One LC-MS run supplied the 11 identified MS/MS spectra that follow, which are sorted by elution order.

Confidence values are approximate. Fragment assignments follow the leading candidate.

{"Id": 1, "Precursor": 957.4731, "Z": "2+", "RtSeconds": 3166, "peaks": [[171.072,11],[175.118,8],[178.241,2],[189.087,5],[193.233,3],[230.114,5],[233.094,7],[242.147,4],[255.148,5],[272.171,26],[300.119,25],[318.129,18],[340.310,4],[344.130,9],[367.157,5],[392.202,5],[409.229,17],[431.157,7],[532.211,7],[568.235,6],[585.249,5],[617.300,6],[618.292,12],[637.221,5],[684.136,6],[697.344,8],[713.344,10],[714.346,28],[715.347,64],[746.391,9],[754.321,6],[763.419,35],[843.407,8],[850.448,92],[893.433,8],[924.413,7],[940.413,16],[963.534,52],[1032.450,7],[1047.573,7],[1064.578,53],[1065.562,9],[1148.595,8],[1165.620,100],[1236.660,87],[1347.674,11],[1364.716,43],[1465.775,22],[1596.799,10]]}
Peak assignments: 175.118: y1 | 189.087: b2 | 230.114: int TQ | 233.094: int MT | 255.148: y2-NH3 | 272.171: y2 | 300.119: b3-H2O | 318.129: b3 | 392.202: y3-NH3 | 409.229: y3 | 431.157: b4-H2O | 532.211: b5-H2O | 746.391: y7-NH3 | 763.419: y7 | 850.448: y8 | 963.534: y9 | 1064.578: y10 | 1148.595: y11-NH3 | 1165.620: y11 | 1236.660: y12 | 1364.716: y13 | 1465.775: y14 | 1596.799: y15
Best candidate: STEMTQATTISPTGVHPR
Posterior probability: 99%
Lower-ranked matches: -
Explained intensity: 71%
Cleavages seen: 13 of 17

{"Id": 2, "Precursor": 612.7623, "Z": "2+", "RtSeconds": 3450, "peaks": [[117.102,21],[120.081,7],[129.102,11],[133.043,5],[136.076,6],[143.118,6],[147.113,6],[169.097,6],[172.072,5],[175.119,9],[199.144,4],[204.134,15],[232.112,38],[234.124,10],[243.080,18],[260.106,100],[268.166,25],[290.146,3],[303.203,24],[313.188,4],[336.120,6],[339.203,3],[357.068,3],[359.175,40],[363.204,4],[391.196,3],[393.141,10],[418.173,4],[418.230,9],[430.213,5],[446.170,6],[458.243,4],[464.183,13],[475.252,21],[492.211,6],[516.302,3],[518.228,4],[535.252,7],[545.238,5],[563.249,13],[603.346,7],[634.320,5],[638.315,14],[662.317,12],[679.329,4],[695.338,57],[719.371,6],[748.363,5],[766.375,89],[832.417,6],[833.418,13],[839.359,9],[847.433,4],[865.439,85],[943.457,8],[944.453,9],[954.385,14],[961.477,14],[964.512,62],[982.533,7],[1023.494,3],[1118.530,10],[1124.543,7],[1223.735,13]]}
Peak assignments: 133.043: immonium C(cam) | 172.072: b2 | 175.119: y1 | 518.228: y8-H2O^2 | 679.329: y5 | 839.359: y6 | 954.385: y7
Best candidate: GNVDC(cam)EMIMR
Posterior probability: 90%
Lower-ranked matches: -
Explained intensity: 5%
Cleavages seen: 5 of 9
Apparently also in the isolation window: VC(cam)VVAGYGDVGK (2+), giving 147.113: y1 | 204.134: y2 | 260.106: b2 | 303.203: y3 | 359.175: b3 | 418.230: y4 | 458.243: b4 | 475.252: y5 | 638.315: y6 | 695.338: y7 | 766.375: y8 | 865.439: y9 | 964.512: y10 | 1124.543: y11

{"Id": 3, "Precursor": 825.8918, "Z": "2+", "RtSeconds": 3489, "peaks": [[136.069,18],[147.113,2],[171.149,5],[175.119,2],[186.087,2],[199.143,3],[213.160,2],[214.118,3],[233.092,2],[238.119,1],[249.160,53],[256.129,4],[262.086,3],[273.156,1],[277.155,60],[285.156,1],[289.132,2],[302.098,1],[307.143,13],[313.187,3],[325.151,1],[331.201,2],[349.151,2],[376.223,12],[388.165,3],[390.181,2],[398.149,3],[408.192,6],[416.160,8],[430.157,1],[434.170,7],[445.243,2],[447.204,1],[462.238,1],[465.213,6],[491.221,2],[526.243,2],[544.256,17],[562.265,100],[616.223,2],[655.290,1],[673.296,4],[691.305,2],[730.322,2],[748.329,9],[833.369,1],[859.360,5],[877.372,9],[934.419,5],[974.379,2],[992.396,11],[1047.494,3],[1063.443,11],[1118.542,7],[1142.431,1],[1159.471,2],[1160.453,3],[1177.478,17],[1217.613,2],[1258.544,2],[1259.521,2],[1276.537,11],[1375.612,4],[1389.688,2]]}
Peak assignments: 175.119: y1 | 262.086: b2 | 416.160: b4-H2O | 434.170: b4 | 491.221: y4 | 833.369: y7 | 934.419: y8 | 1047.494: y9 | 1118.542: y10 | 1217.613: y11 | 1389.688: y13
Best candidate: TC(cam)TAVALTQVDSNDR
Posterior probability: 90%
Lower-ranked matches: -
Explained intensity: 9%
Cleavages seen: 8 of 14
Apparently also in the isolation window: YLVVNADEGEPGTC(cam)K (2+), giving 147.113: y1 | 277.155: b2 | 307.143: y2 | 376.223: b3 | 408.192: y3 | 465.213: y4 | 562.265: y5 | 691.305: y6 | 748.329: y7 | 877.372: y8 | 992.396: y9 | 1177.478: y11 | 1276.537: y12 | 1375.612: y13

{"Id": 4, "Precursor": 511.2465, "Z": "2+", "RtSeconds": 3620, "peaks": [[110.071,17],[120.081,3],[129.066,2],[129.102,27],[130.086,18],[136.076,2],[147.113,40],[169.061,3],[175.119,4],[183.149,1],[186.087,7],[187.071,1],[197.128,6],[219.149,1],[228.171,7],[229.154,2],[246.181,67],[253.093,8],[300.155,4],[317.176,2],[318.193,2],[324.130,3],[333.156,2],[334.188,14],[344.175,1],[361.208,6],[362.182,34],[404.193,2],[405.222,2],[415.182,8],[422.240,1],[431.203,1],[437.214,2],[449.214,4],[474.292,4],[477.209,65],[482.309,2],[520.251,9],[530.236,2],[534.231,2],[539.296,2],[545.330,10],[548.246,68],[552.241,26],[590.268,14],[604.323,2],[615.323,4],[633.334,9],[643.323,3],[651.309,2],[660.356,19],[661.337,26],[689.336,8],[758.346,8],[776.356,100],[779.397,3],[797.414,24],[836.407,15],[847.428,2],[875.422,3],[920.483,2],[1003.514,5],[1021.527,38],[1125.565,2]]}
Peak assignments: 120.081: immonium F | 169.061: b2-NH3 | 175.119: y1 | 186.087: b2 | 333.156: b3 | 404.193: y3 | 590.268: y4 | 689.336: y5 | 836.407: y6
Best candidate: GQFVWNDR
Posterior probability: 90%
Lower-ranked matches: -
Explained intensity: 8%
Cleavages seen: 5 of 7

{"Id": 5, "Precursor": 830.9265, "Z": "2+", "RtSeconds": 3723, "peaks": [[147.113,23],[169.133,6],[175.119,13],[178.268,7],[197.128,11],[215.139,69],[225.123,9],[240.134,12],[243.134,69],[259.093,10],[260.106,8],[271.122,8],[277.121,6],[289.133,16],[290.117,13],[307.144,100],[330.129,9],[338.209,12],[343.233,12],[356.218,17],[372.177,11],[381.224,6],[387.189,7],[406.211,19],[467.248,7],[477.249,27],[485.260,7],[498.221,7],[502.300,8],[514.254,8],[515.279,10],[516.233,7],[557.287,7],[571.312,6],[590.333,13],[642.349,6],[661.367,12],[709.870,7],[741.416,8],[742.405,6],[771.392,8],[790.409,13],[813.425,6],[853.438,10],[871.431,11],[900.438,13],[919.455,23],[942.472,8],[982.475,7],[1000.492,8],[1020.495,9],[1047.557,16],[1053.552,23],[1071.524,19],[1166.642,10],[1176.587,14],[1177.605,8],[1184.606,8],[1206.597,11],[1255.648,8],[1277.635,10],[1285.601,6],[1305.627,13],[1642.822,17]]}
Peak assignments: 147.113: y1 | 215.139: a2 | 225.123: b2-H2O | 243.134: b2 | 259.093: int EE | 260.106: int VC(cam) | 289.133: y2-H2O | 290.117: y2-NH3 | 307.144: y2 | 330.129: int EEA | 338.209: b3-H2O | 356.218: b3 | 372.177: int LEE | 387.189: int EEK | 406.211: y3 | 467.248: b4-H2O | 477.249: y4 | 485.260: b4 | 515.279: y9-H2O^2 | 516.233: int EEKE | 590.333: y5 | 661.367: y6 | 709.870: y12^2 | 742.405: b6 | 790.409: y7 | 853.438: b7-H2O | 871.431: b7 | 919.455: y8 | 982.475: b8-H2O | 1000.492: b8 | 1047.557: y9 | 1071.524: b9 | 1176.587: y10 | 1184.606: b10 | 1255.648: b11 | 1305.627: y11
Best candidate: ELLEEKEEALAVC(cam)K
Posterior probability: 99%
Lower-ranked matches: -
Explained intensity: 71%
Cleavages seen: 12 of 13

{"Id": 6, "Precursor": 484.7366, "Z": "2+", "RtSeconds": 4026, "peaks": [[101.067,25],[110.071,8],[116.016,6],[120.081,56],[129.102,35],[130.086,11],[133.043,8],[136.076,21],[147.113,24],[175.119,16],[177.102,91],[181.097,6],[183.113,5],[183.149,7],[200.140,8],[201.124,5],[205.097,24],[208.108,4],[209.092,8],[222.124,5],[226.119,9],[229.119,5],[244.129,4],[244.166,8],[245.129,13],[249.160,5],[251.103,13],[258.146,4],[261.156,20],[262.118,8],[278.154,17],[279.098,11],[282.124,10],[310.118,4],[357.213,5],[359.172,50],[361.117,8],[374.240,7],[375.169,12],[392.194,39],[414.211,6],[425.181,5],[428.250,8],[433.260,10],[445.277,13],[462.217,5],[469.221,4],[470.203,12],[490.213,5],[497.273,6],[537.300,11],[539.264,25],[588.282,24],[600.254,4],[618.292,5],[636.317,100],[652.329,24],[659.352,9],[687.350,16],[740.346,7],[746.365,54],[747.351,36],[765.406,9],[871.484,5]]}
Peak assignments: 120.081: immonium F | 129.102: y1-H2O | 130.086: y1-NH3 | 147.113: y1 | 177.102: a2 | 205.097: b2 | 226.119: int QP | 245.129: int PF | 262.118: int FN | 278.154: y2 | 359.172: int PFN | 375.169: y3-NH3 | 392.194: y3 | 490.213: int PFNM | 539.264: y4 | 636.317: y5 | 747.351: y6-NH3
Best candidate: GFQPFNMK
Posterior probability: 99%
Lower-ranked matches: -
Explained intensity: 54%
Cleavages seen: 6 of 7
Apparently also in the isolation window: KVEAC(cam)VIDYLNK (3+), giving 261.156: y2 | 357.213: b3 | 374.240: y3 | 428.250: b4 | 537.300: y4 | 588.282: b5 | 652.329: y5 | 687.350: b6

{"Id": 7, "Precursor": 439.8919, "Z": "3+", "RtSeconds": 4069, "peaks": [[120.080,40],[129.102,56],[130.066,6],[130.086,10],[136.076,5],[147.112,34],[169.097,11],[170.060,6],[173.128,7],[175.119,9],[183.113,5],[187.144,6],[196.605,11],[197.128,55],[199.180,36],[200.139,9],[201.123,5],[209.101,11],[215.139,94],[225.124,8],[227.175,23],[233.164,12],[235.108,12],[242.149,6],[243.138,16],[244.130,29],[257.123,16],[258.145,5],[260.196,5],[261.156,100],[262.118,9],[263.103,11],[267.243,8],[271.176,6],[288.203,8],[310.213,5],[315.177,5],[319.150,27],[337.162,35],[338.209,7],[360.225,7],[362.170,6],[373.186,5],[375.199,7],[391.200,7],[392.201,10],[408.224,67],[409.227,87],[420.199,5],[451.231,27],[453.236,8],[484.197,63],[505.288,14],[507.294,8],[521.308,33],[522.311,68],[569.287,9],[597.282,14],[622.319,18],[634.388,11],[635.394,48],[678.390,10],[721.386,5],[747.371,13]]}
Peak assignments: 120.080: immonium F | 129.102: y1-H2O | 130.086: y1-NH3 | 147.112: y1 | 209.101: b2 | 244.130: y2-NH3 | 261.156: y2 | 319.150: b3-H2O | 337.162: b3 | 360.225: y3 | 362.170: int VDF | 409.227: y7-NH3^2 | 420.199: b4-CH4SO | 484.197: b4 | 507.294: y4 | 569.287: a5 | 597.282: b5 | 622.319: y5 | 721.386: y6
Best candidate: HAQM(ox)LVDFVNK
Posterior probability: 99%
Lower-ranked matches: -
Explained intensity: 43%
Cleavages seen: 9 of 10

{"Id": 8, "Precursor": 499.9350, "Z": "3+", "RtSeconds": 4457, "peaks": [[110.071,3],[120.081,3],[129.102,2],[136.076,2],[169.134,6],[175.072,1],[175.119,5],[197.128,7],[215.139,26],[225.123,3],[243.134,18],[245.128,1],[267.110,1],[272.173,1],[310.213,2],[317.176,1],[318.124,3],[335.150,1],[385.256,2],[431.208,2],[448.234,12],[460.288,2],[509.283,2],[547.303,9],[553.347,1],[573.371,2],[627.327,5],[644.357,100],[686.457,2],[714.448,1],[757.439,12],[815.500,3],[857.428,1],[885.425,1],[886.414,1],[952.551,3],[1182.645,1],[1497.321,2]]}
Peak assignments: 110.071: immonium H | 175.072: a2 | 175.119: y1 | 460.288: y4 | 573.371: y5 | 686.457: y6 | 815.500: y7 | 952.551: y8 | 1182.645: y10
Best candidate: DSITEHEIITLAR
Posterior probability: 90%
Lower-ranked matches: -
Explained intensity: 9%
Cleavages seen: 7 of 12
Apparently also in the isolation window: EIIPVLC(cam)R (2+), giving 243.134: b2 | 335.150: y2 | 448.234: y3 | 547.303: y4 | 644.357: y5 | 757.439: y6

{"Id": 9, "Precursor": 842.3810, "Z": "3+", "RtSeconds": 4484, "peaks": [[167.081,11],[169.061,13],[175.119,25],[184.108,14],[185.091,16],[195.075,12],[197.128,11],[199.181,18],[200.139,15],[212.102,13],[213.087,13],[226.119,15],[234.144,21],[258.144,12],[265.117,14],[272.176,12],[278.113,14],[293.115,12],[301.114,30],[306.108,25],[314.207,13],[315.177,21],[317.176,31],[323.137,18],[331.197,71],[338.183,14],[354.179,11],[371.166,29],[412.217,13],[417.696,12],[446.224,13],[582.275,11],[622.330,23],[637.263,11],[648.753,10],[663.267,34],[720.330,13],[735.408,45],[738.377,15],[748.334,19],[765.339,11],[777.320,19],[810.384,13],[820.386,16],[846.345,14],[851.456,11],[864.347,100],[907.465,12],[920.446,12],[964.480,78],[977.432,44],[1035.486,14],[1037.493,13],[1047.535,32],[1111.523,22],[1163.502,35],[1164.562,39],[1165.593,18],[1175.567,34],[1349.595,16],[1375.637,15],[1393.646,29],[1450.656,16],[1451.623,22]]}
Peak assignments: 184.108: a2 | 195.075: b2-NH3 | 212.102: b2 | 234.144: y2 | 301.114: int NAD | 323.137: b3-NH3 | 331.197: y3 | 338.183: int HVT | 354.179: int PQQ | 371.166: int QQN | 446.224: y4 | 663.267: y6 | 777.320: y7 | 846.345: y8-H2O | 864.347: y8 | 977.432: y9 | 1163.502: y10 | 1349.595: y11 | 1450.656: y12
Best candidate: NPQQNADAHVTWWISNGC(cam)DPSK
Posterior probability: 99%
Lower-ranked matches: -
Explained intensity: 38%
Cleavages seen: 11 of 21

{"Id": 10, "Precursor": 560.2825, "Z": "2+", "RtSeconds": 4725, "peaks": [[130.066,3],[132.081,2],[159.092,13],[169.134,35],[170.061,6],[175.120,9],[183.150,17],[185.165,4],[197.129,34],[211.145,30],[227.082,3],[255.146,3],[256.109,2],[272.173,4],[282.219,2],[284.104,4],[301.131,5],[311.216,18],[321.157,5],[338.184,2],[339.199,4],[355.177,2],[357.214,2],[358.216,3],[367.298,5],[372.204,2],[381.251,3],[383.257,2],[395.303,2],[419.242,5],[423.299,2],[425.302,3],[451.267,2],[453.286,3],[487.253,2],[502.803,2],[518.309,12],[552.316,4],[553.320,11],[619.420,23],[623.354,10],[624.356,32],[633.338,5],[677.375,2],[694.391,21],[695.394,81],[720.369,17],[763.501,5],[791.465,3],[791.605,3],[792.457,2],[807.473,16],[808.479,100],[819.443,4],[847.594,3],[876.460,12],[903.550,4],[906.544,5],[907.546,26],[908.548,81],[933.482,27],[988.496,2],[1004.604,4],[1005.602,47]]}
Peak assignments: 159.092: immonium W | 175.120: y1 | 255.146: y2-NH3 | 272.173: y2 | 301.131: b3 | 419.242: y3 | 518.309: y4 | 633.338: y5 | 720.369: y6 | 819.443: y7 | 876.460: y8 | 933.482: y9
Best candidate: WGGVSDVFPR
Posterior probability: 90%
Lower-ranked matches: -
Explained intensity: 14%
Cleavages seen: 9 of 9
Apparently also in the isolation window: LPVIAATIYR (2+), giving 211.145: b2 | 338.184: y2 | 423.299: b4 | 451.267: y3 | 552.316: y4 | 623.354: y5 | 694.391: y6 | 807.473: y7 | 906.544: y8

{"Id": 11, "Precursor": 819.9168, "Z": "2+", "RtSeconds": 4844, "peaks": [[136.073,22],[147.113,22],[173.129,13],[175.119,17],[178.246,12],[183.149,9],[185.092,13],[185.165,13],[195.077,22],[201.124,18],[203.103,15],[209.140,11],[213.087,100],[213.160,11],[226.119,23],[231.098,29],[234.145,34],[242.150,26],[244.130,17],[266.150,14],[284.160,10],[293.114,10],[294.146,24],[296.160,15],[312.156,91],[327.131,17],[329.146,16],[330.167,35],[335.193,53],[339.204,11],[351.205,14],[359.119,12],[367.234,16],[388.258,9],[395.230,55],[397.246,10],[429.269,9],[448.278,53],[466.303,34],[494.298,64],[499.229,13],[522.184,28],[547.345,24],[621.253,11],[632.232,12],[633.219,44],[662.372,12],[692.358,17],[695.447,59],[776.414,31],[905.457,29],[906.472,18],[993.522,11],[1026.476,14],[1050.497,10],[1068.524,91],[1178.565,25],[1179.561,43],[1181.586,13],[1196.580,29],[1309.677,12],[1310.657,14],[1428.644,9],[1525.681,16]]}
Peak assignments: 147.113: y1 | 173.129: int TV-CO | 185.165: int VL-CO | 201.124: int TV | 203.103: a2 | 213.087: b2-H2O | 213.160: int VL | 231.098: b2 | 234.145: y2 | 242.150: int LQ | 293.114: int YE | 312.156: b3-H2O | 329.146: int NDV | 330.167: b3 | 335.193: y3 | 359.119: int END | 448.278: y4 | 522.184: int YEND | 547.345: y5 | 662.372: y6 | 776.414: y7 | 905.457: y8 | 1068.524: y9 | 1178.565: y10-H2O | 1179.561: y10-NH3 | 1196.580: y10
Best candidate: ETVLQYENDVLTSK
Posterior probability: 99%
Lower-ranked matches: -
Explained intensity: 54%
Cleavages seen: 12 of 13

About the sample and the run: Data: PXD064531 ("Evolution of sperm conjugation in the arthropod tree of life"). The digestion used trypsin. Analysis was carried out on Orbitrap Fusion Lumos.